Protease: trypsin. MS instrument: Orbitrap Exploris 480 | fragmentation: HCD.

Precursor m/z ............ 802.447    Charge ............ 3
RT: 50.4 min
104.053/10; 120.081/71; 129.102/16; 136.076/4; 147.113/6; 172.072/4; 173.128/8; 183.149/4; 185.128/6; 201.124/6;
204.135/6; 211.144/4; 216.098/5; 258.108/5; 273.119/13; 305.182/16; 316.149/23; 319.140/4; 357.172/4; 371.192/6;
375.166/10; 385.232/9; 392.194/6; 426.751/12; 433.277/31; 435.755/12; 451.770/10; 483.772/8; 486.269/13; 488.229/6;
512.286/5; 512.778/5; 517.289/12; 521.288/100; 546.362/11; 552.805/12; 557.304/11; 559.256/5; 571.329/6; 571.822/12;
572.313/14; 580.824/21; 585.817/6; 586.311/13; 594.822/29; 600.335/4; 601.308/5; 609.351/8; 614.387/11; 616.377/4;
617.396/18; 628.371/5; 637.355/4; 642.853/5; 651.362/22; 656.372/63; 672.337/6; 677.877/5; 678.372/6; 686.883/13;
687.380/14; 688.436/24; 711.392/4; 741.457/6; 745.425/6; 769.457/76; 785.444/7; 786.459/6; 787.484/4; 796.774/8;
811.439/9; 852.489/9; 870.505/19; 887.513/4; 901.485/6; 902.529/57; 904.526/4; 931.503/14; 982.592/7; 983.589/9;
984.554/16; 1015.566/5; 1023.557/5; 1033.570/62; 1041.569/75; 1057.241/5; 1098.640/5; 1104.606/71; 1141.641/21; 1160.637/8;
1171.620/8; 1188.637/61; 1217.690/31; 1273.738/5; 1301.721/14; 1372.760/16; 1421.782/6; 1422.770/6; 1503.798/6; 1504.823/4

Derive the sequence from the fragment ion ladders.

In neutral form, the 3+ precursor at m/z 802.447 has a mass of 2404.319 Da.

y ladder, starting at 19.018 for water plus a proton, read from the C-terminus:
y1 147.113: +128.095 = K
y2 204.135: +57.022 = G
y3 305.182: +101.047 = T
y4 433.277: +128.095 = K
y5 546.362: +113.085 = L/I
y6 617.396: +71.034 = A
y7 688.436: +71.040 = A
y9 902.529: +214.093 = possibly D + V (order not shown)
y10 1033.570: +131.041 = M
y11 1104.606: +71.036 = A
y12 1217.690: +113.084 = L/I
y14 1421.782: +204.092 = possibly F + G (order not shown)
Interval from the last y ion to the full peptide (MH+): 983.54 = a stretch of undetermined residues

b-ion series, N-terminus onward, starting at 1.007 (a proton):
b ion 486.269: +485.262 = a stretch of undetermined residues
b ion 557.304: +71.035 = A
b ion 656.372: +99.068 = V
b ion 769.457: +113.085 = L/I
b ion 870.505: +101.048 = T
b ion 984.554: +114.049 = N
b ion 1041.569: +57.015 = G
b ion 1188.637: +147.068 = F
b ion 1301.721: +113.084 = L/I
b ion 1372.760: +71.039 = A
b ion 1503.798: +131.038 = M

So far the sequence reads (485.262 Da)AVLTNGFLAM(214.093 Da)AALKTGK, with masses in place of the unread parts. Mass does not tell L from I, so L stands for either.

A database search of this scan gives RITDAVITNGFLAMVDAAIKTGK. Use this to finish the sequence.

485.262 Da is RITD, whose residues add up to 485.260.
214.093 Da is VD, whose residues add up to 214.095.
The peptide's calculated mass is 2404.315 Da.

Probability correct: 0.99
Peak annotations: {"b(10)++": 521.288, "b(7)+": 769.457, "b(10)+": 1041.569, "immonium F": 120.081, "y(11)+": 1104.606, "b(6)+": 656.372, "y(10)+": 1033.570, "b(11)+": 1188.637, "y(9)+": 902.529, "y(12)+": 1217.690, "y(4)+": 433.277, "b(11)++": 594.822, "y(7)+": 688.436, "b(12)++": 651.362, "b(8)+": 870.505, "y(6)+": 617.396, "y(1)-H2O+": 129.102, "b(13)+": 1372.760, "y(3)+": 305.182, "b(9)+": 984.554, "b(12)+": 1301.721, "b(13)++ isotope": 687.380, "b(4)+": 486.269, "b(11)-NH3++": 586.311, "internal TNG": 273.119, "b(13)++": 686.883, "b(8)++": 435.755, "y(10)++": 517.289, "b(8)-H2O++": 426.751, "y(11)++": 552.805, "y(5)+": 546.362, "b(5)+": 557.304, "immonium M": 104.053, "y(9)++": 451.770, "b(8)-H2O+": 852.489, "b(7)++": 385.232, "y(12)++": 609.351, "b(11)-NH3+": 1171.620, "precursor-NH3+++": 796.774, "b(9)-H2O++": 483.772, "a(11)+": 1160.637, "y(8)-H2O+": 785.444, "y(1)+": 147.113, "b(13)-NH3++": 678.372, "b(11)-H2O++": 585.817, "internal DAAI": 371.192, "y(2)+": 204.135, "a(7)+": 741.457, "internal LA": 185.128, "y(14)+": 1421.782, "b(14)+": 1503.798, "b(10)-NH3++": 512.778, "b(13)-H2O++": 677.877, "internal TN": 216.098, "b(12)-NH3++": 642.853, "internal DAA": 258.108, "b(10)-H2O++": 512.286, "y(10)-H2O+": 1015.566, "b(10)-H2O+": 1023.557, "internal NGF": 319.140, "y(14)++": 711.392, "internal NG": 172.072}